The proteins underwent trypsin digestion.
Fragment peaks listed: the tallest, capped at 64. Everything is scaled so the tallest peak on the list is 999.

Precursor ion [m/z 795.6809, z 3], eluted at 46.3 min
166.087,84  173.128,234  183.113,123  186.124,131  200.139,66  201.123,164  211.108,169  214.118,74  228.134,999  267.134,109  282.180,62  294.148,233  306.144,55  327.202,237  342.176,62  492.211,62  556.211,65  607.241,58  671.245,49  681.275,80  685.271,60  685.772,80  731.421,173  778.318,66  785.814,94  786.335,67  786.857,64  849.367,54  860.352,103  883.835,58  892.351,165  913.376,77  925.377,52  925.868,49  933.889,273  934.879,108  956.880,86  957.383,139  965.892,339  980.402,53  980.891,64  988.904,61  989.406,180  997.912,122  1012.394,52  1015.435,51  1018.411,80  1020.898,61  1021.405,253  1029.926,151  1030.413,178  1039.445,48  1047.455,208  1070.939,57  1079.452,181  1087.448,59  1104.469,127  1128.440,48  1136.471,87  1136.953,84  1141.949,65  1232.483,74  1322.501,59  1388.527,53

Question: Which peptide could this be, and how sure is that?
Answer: INVQFNNGEHGFDNKDM(+15.99)DM(+15.99)K
Confidence: 99%

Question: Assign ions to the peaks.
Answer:
m/z 294.15: y2
m/z 556.21: y4
m/z 671.25: y5
m/z 913.38: y7
m/z 1232.48: y10
m/z 685.27: y11++
m/z 778.32: y13++
m/z 892.35: y15++
m/z 965.89: y16++
m/z 1029.93: y17++
m/z 1079.45: y18++
m/z 1136.47: y19++
m/z 228.13: b2
m/z 327.20: b3
m/z 492.21: y4-CH4SO
m/z 607.24: y5-CH4SO
m/z 860.35: y15-CH4SO++
m/z 883.84: y15-NH3++
m/z 933.89: y16-CH4SO++
m/z 956.88: y16-H2O++
m/z 957.38: y16-NH3++
m/z 997.91: y17-CH4SO++
m/z 1020.90: y17-H2O++
m/z 1021.41: y17-NH3++
m/z 1047.46: y18-CH4SO++
m/z 1070.94: y18-NH3++
m/z 1104.47: y19-CH4SO++
m/z 211.11: b2-NH3
m/z 200.14: a2
m/z 186.12: int NV-CO
m/z 214.12: int NV
m/z 342.18: int NVQ
m/z 685.77: y11++ M+1

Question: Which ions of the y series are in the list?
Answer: y2, y4, y5, y7, y10, y11, y13, y15, y16, y17, y18 and y19.

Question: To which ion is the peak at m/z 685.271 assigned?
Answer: The m/z 685.271 peak is y11++, meaning the last 11 residues (HGFDNKDMDMK), charge 2+.

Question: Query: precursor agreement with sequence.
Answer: m/z calculated: 795.6793. Resulting error: +2.0 ppm.